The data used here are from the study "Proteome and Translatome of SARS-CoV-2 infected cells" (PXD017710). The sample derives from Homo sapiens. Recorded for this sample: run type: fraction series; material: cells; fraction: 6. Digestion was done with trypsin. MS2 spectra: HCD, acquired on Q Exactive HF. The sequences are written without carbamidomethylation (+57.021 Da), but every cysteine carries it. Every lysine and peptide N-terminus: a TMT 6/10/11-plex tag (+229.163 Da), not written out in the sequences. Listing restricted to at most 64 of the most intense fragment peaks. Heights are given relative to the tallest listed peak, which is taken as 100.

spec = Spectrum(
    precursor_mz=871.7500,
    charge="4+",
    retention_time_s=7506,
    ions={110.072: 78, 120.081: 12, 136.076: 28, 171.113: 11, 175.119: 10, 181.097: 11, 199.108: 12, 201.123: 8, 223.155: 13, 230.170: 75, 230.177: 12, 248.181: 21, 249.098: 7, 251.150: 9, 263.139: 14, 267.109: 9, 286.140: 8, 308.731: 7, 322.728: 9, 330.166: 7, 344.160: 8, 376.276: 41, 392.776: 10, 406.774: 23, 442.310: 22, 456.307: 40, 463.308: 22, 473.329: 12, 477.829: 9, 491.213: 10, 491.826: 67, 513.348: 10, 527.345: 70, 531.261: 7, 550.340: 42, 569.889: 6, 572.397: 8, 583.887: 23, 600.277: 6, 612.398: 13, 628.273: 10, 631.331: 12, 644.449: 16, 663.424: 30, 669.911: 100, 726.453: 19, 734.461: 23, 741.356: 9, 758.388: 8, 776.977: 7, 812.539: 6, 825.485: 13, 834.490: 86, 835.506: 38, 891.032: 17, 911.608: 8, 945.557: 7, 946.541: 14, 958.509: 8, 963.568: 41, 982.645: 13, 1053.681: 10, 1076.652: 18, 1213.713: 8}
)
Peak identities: 376.276 y1 +K, 463.308 y2 +S, 550.340 y3 +S, 663.424 y4 +L, 734.461 y5 +A, 835.506 y6 +T, 963.568 y7 +Q, 1076.652 y8 +I, 1213.713 y9 +H, 644.449 b2 +GK, 322.728 b2^2, 812.539 b4 +PA, 406.774 b4^2, 911.608 b5 +V, 456.307 b5^2, 982.645 b6 +A, 491.826 b6^2, 1053.681 b7 +A, 527.345 b7^2, 583.887 b8^2 +L, 612.398 b9^2 +G, 669.911 b10^2 +D, 726.453 b11^2 +L, 776.977 b12^2 +T, 834.490 b13^2 +D, 891.032 b14^2 +L, 223.155 y2-H2O^2, 945.557 y7-H2O, 946.541 y7-NH3, 825.485 b13-H2O^2, 171.113 AV internal, 181.097 PT-H2O internal, 199.108 PT internal, 201.123 LS internal, 249.098 EH-H2O internal, 251.150 HI internal, 267.109 EH internal, 286.140 LGD internal, 330.166 DLT internal, 491.213 PTYE internal, 628.273 PTYEH internal, 741.356 PTYEHI internal, 110.072 immonium H, 136.076 immonium Y, 230.170 intact tag
Assignment: GKPAVAALGDLTDLPTYEHIQTALSSK - very high
Elemental formula: C148[13C]12H262N35[15N]3O47
Theoretical neutral mass: 3482.9593 Da
Precursor error: +3.3 ppm
Share of listed intensity explained: 85%
Bonds covered: 21 of 26
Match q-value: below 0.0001
Source protein: Mitochondrial-processing peptidase subunit alpha (PMPCA, Q10713)
Observed mass: 3482.971 Da
Order taken from the database: G1-K2, P3-A4, P15-E18